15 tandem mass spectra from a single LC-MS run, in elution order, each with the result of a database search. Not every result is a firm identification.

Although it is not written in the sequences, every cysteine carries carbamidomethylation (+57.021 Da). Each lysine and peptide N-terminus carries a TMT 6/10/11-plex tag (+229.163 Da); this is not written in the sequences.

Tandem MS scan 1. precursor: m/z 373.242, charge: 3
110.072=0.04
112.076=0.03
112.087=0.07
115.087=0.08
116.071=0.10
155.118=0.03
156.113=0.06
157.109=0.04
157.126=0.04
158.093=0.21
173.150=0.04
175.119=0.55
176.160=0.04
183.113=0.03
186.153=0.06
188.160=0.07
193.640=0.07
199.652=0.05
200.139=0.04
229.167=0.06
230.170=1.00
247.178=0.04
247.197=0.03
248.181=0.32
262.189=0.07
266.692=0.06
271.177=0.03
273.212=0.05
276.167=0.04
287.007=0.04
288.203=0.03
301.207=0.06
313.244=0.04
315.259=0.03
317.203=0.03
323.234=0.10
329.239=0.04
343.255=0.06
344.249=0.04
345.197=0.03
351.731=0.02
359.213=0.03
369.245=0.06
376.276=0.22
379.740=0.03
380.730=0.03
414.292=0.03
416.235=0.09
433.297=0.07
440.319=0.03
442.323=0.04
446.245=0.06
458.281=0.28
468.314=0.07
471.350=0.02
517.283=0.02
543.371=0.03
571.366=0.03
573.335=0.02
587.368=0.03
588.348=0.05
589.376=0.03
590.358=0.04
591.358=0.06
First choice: no reliable match
Neutral mass: 1116.704 Da

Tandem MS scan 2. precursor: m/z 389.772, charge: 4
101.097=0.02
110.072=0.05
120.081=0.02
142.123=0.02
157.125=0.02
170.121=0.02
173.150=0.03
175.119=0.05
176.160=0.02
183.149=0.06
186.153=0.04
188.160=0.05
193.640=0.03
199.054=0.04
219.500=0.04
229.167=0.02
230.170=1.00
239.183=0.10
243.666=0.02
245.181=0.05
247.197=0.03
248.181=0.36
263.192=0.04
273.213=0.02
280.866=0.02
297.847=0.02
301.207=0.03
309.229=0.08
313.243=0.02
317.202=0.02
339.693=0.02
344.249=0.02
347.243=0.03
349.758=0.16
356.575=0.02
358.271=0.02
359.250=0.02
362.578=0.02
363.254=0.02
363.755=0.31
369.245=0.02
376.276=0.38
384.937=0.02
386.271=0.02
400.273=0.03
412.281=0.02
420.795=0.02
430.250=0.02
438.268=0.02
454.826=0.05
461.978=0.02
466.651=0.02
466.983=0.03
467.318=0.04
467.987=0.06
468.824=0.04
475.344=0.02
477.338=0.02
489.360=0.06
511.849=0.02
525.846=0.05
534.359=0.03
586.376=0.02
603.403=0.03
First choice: RKPINIK [fair, 70%]; alternatively another sequence or form [speculative, 30%]
Neutral mass: 1555.059 Da
Identified fragments:
- 376.276: y1
- 489.360: y2
- 245.181: y2^2
- 603.403: y3
- 386.271: b1
- 193.640: b1^2
- 420.795: b3^2
- 280.866: b3^3
- 477.338: b4^2
- 534.359: b5^2
- 356.575: b5^3
- 359.250: y1-NH3
- 586.376: y3-NH3
- 363.755: b2-NH3^2
- 412.281: b3-NH3^2
- 468.824: b4-NH3^2
- 525.846: b5-NH3^2
- 438.268: int. PINI
- 230.170: tag ion

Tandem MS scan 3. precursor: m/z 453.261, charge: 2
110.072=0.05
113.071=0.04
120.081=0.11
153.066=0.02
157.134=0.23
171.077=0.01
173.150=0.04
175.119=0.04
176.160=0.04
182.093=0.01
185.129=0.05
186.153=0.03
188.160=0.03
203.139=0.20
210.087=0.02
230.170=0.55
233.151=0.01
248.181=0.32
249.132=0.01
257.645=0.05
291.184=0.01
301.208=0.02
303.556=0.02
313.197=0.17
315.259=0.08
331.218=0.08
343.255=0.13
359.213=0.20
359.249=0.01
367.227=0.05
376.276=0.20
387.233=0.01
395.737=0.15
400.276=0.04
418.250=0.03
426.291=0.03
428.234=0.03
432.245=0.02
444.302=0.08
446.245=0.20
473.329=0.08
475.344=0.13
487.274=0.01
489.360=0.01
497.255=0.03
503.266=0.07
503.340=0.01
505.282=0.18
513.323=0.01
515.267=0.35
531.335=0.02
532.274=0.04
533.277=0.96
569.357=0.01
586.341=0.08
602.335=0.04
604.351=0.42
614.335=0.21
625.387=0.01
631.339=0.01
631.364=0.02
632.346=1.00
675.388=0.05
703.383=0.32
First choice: ESSVALA [tentative, 55%]; alternatively another sequence or form [tentative, 45%]
Neutral mass: 904.507 Da
Identified fragments:
- 203.139: y2
- 359.213: b1
- 446.245: b2
- 533.277: b3
- 632.346: b4
- 703.383: b5
- 185.129: y2-H2O
- 428.234: b2-H2O
- 515.267: b3-H2O
- 614.335: b4-H2O
- 331.218: a1
- 418.250: a2
- 505.282: a3
- 604.351: a4
- 675.388: a5
- 230.170: tag ion

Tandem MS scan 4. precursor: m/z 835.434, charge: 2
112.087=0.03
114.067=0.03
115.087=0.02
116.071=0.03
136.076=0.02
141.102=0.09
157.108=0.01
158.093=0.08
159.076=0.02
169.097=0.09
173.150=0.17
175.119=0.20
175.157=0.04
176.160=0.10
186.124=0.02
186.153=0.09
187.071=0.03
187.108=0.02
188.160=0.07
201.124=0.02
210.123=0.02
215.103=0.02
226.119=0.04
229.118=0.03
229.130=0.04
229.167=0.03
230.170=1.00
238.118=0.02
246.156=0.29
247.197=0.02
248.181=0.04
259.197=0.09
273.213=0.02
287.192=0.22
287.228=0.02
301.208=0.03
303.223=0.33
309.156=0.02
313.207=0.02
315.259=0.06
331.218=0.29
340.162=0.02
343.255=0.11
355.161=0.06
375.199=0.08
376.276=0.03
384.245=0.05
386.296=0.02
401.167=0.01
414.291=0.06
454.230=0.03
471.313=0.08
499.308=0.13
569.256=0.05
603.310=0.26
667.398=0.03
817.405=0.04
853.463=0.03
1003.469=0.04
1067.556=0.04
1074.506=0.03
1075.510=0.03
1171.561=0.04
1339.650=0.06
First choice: no peptide assigned
Neutral mass: 1668.853 Da

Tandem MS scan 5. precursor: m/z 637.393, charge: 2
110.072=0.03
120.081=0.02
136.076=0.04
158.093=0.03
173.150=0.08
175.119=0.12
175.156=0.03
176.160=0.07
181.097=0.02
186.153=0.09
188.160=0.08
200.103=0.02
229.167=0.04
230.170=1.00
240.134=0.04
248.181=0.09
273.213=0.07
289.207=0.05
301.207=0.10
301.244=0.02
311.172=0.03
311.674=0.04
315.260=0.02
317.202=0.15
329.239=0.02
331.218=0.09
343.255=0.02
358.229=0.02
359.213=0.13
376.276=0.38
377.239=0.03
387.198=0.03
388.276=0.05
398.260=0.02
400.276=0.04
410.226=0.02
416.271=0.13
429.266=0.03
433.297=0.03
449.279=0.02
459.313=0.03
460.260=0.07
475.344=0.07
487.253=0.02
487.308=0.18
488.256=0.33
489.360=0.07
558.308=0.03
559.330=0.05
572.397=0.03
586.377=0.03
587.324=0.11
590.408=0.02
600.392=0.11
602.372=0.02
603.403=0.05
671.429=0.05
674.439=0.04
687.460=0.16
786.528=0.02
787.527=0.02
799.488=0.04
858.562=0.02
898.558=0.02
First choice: EEVPTLK [good, 85%]; alternatively another sequence or form [speculative, 15%]
PTMs: only the fixed ones
Calculated mass: 1272.7695 Da
Neutral mass: 1272.771 Da
Identified fragments:
- 376.276: y1
- 489.360: y2
- 590.408: y3
- 687.460: y4
- 786.528: y5
- 359.213: b1
- 488.256: b2
- 587.324: b3
- 572.397: y3-H2O
- 449.279: y6-H2O^2
- 331.218: a1
- 460.260: a2
- 559.330: a3
- 230.170: tag ion
Probable second peptide in the scan: SVALAQVK, charge 2, m/z 637.42; its peaks: b2 416.271, y2 475.344, b3 487.308, b4 600.392, y3 603.403, b5 671.429, y4 674.439, y5 787.527, b6 799.488, y6 858.562, b7 898.558

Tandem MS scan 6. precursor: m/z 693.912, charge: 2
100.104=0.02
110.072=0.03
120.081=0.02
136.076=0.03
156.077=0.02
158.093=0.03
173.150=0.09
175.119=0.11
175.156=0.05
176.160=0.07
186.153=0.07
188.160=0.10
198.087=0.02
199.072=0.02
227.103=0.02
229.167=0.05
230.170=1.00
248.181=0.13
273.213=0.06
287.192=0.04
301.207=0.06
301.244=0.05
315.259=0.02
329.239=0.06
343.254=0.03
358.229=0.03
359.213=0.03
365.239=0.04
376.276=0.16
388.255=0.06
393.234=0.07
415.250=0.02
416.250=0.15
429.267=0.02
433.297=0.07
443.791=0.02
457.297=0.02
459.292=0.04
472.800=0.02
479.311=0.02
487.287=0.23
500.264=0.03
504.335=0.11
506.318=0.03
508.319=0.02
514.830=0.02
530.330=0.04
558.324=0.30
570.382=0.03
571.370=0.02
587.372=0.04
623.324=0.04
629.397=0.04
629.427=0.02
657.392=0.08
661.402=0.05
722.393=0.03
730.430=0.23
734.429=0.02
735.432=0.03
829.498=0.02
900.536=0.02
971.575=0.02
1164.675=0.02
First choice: AWAVARLSQR [tentative, 45%]; alternatively another sequence or form [tentative, 55%]
Neutral mass: 1385.809 Da
Identified fragments:
- 175.119: y1
- 730.430: y6
- 829.498: y7
- 415.250: y7^2
- 900.536: y8
- 301.207: b1
- 487.287: b2
- 558.324: b3
- 657.392: b4
- 158.093: y1-NH3
- 273.213: a1
- 459.292: a2
- 530.330: a3
- 629.397: a4
- 230.170: tag ion

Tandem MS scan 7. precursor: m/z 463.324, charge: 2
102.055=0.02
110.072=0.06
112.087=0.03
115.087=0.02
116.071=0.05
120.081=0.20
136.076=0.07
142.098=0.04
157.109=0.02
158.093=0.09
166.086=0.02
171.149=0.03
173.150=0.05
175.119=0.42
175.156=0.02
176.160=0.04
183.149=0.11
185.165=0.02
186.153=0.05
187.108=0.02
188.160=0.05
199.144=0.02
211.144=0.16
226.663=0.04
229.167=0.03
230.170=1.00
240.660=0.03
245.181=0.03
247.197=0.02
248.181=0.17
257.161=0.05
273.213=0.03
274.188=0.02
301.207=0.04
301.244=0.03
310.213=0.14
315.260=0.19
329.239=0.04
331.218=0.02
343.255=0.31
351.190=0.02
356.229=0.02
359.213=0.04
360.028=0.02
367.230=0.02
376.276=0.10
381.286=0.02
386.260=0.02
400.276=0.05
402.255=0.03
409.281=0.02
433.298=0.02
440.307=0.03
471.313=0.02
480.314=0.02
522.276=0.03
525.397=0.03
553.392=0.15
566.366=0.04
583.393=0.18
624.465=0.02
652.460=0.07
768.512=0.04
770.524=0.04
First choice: none found
Neutral mass: 924.633 Da

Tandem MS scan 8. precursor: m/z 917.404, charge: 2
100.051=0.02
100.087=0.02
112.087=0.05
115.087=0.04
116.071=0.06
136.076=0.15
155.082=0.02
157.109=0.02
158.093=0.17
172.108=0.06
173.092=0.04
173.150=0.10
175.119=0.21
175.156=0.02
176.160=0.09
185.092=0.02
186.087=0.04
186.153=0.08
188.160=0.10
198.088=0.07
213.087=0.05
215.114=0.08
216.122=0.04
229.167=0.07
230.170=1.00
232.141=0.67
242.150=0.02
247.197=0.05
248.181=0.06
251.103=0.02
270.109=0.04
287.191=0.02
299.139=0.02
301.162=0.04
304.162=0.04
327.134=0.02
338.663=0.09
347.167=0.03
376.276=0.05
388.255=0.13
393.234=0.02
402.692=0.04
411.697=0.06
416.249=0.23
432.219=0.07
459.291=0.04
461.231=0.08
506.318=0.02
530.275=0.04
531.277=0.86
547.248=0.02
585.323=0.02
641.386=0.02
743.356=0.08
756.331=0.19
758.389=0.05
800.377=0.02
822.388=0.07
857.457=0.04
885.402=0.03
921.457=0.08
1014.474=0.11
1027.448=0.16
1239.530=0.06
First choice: WDPDGVDYYM(+15.99)DGR [good, 95%]
PTMs: oxidation on M10
Calculated mass: 1832.7879 Da
Neutral mass: 1832.793 Da
Identified fragments:
- 175.119: y1
- 232.141: y2
- 347.167: y3
- 416.249: b1
- 531.277: b2
- 743.356: b4
- 800.377: b5
- 1014.474: b7
- 157.109: y1-H2O
- 158.093: y1-NH3
- 215.114: y2-NH3
- 756.331: y6-CH4SO
- 1027.448: y9-CH4SO
- 1239.530: y11-CH4SO
- 388.255: a1
- 885.402: precursor-CH4SO^2
- 185.092: int. DP-CO
- 213.087: int. DP
- 270.109: int. PDG
- 299.139: int. YY-CO
- 327.134: int. YY
- 112.087: Imm-R-NH3
- 136.076: Imm-Y
- 230.170: tag ion

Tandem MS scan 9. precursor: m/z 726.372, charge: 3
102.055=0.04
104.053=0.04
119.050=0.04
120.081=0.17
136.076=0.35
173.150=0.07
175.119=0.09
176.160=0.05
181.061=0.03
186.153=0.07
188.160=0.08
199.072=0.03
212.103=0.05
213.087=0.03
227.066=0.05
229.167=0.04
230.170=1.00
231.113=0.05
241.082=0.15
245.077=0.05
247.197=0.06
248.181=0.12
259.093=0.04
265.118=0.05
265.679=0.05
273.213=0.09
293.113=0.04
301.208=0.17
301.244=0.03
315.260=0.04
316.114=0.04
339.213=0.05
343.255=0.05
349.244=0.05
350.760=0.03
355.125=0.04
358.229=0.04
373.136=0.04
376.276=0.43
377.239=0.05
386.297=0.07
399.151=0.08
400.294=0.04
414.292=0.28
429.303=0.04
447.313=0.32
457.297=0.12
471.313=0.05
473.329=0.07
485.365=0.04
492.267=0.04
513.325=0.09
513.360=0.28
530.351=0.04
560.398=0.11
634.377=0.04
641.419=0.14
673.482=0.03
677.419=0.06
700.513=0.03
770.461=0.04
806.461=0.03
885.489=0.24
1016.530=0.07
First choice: no peptide assigned
Neutral mass: 2176.094 Da

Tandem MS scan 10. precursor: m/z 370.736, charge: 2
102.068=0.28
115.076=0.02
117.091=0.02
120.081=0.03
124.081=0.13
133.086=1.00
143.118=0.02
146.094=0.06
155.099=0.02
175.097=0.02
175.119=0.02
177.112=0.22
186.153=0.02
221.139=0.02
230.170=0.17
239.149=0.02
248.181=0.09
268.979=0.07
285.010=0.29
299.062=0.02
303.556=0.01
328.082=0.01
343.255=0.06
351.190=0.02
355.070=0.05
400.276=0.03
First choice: unidentified
Neutral mass: 739.457 Da

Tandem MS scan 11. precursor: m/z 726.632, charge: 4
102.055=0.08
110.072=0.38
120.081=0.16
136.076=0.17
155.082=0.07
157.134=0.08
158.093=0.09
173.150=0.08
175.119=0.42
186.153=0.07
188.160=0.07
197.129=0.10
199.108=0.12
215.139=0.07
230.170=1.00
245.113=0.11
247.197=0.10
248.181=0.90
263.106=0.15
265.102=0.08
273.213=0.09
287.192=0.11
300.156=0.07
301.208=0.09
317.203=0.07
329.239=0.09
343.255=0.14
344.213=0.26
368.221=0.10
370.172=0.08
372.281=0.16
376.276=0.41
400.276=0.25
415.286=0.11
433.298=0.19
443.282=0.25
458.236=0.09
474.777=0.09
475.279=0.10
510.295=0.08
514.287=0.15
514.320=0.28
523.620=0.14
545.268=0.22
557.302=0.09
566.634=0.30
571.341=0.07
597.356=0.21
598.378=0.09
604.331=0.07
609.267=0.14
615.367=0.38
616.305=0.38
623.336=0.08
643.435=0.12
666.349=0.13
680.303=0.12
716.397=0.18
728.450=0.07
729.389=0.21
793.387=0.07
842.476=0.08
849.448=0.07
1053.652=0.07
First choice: unassigned
Neutral mass: 2902.499 Da

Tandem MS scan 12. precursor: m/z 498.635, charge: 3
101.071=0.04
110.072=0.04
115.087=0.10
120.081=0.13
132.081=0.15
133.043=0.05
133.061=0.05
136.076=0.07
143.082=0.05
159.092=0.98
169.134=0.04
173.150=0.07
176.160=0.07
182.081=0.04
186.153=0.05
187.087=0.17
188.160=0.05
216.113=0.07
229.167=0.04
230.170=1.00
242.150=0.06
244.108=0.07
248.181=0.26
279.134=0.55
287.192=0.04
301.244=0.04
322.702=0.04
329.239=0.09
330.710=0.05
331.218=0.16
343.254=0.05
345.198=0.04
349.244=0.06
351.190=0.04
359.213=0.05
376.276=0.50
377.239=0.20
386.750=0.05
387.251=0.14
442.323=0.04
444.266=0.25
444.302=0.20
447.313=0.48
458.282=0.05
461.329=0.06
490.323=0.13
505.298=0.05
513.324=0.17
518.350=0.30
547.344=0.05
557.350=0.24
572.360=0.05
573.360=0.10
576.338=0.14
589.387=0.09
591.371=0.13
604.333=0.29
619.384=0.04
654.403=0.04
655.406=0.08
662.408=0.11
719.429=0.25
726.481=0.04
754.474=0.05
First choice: FITAGWAAAK [firm, 99%]
PTMs: only the fixed ones
Calculated mass: 1492.8808 Da
Neutral mass: 1492.883 Da
Identified fragments:
- 376.276: y1
- 447.313: y2
- 518.350: y3
- 589.387: y4
- 377.239: b1
- 490.323: b2
- 591.371: b3
- 662.408: b4
- 719.429: b5
- 572.360: y4-NH3
- 573.360: b3-H2O
- 349.244: a1
- 120.081: Imm-F
- 159.092: Imm-W
- 230.170: tag ion

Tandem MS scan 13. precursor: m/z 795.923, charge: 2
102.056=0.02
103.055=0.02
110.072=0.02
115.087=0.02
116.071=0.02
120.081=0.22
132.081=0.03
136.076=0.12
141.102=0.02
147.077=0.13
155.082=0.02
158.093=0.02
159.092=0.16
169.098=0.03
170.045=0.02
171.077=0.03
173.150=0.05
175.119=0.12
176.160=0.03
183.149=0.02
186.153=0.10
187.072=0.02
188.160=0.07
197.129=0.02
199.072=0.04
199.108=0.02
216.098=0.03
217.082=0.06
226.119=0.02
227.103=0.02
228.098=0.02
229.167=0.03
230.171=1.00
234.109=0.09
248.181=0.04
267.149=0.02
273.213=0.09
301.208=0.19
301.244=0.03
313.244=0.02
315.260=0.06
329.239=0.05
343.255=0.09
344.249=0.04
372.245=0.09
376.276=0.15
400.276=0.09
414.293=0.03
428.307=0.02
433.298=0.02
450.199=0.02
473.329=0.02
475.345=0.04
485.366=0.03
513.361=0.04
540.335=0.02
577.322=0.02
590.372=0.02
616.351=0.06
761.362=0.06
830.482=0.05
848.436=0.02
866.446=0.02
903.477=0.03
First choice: LGITTDFFYER [fair, 65%]; alternatively another sequence or form [speculative, 35%]
Neutral mass: 1589.831 Da
Identified fragments:
- 175.119: y1
- 761.362: y5
- 343.255: b1
- 400.276: b2
- 513.361: b3
- 830.482: b6
- 158.093: y1-NH3
- 450.199: y3-NH3
- 315.260: a1
- 485.366: a3
- 102.056: Imm-E
- 120.081: Imm-F
- 136.076: Imm-Y
- 230.171: tag ion

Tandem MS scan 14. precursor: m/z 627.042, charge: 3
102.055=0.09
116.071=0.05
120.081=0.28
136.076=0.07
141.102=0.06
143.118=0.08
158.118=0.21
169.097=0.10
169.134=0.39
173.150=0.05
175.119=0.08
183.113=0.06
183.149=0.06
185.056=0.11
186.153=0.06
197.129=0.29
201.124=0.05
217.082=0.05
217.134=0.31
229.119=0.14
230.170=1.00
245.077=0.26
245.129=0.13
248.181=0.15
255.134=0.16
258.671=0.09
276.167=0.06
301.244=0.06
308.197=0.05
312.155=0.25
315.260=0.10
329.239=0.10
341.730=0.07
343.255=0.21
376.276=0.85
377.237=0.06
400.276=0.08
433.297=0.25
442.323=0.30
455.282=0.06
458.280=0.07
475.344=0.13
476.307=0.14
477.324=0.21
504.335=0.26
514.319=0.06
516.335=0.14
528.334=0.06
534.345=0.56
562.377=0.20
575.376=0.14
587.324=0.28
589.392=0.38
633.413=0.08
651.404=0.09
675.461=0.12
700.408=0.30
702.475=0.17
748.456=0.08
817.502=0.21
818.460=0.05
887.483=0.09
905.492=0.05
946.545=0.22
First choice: FVVQDSLIPFAGK [firm, 99%]
PTMs: only the fixed ones
Calculated mass: 1878.1021 Da
Neutral mass: 1878.104 Da
Identified fragments:
- 376.276: y1
- 433.297: y2
- 504.335: y3
- 651.404: y4
- 748.456: y5
- 377.237: b1
- 476.307: b2
- 575.376: b3
- 818.460: b5
- 905.492: b6
- 887.483: b6-H2O
- 120.081: Imm-F
- 230.170: tag ion

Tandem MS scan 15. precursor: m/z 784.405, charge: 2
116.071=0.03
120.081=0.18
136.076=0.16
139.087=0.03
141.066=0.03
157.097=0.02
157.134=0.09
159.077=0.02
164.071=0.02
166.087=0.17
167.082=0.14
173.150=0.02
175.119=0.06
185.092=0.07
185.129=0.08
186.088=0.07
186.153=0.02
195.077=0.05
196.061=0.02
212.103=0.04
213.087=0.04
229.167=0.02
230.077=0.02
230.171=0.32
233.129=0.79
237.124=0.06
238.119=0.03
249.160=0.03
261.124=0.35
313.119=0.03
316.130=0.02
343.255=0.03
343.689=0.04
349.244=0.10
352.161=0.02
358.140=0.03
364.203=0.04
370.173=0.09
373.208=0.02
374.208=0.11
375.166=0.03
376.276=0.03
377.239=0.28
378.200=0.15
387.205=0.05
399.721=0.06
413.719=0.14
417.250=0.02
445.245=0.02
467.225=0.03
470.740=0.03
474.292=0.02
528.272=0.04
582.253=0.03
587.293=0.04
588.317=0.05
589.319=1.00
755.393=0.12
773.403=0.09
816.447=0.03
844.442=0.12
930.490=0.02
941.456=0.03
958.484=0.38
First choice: none found
Neutral mass: 1566.795 Da

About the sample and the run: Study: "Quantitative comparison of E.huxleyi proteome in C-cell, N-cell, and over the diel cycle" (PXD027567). Sample from Emiliania huxleyi. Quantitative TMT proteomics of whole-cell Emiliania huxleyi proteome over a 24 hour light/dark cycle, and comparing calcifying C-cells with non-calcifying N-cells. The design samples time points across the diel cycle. Protease used: trypsin. The mass spectrometer used was Q Exactive HF, with HCD as the fragmentation method.